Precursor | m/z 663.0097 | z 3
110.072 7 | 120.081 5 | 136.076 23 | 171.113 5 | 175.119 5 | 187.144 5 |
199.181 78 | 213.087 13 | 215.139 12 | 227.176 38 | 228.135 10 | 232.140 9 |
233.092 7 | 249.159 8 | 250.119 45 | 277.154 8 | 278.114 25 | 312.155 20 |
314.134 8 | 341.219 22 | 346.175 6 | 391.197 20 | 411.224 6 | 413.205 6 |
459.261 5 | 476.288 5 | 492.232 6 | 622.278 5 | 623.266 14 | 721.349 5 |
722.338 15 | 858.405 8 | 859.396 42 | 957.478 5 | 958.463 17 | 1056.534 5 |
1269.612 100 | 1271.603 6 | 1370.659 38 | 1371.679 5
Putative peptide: LLNYITPDVVHVMMQ[+0.9840]GR (95%)
Chemical formula: C88H143N23O25S2
Monoisotopic mass: 1986.0067 Da
Mass error: +0.3 ppm
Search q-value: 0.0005
Source protein: Vegetative protein 296 (sufC, P80866)
Protein positions: 209-225
Residues whose order the peaks leave open: Y4-I5, P7-V9, M14-Q15
Fragment annotation:
110.07: immonium H
136.08: immonium Y
175.12: y1
187.14: int. IT-28
199.18: a2
213.09: int. PD
215.14: int. IT
227.18: b2
228.14: int. LN
232.14: y2
249.16: int. YI-28
250.12: int. NY-28
277.15: int. YI
278.11: int. NY
312.16: int. PDV
314.13: int. TPD
341.22: b3
391.20: int. LNY
411.22: int. PDVV
413.21: int. TPDV
492.23: y4
623.27: y5
722.34: y6
859.40: y7
958.46: y8
1269.61: y11
1370.66: y12

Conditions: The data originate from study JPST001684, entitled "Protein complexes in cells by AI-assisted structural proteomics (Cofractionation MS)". Organism of origin: Bacillus subtilis subsp. subtilis str. 168. The sample: strain: 168. Protein digestion was performed with trypsin. Mass spectrometer: Q Exactive.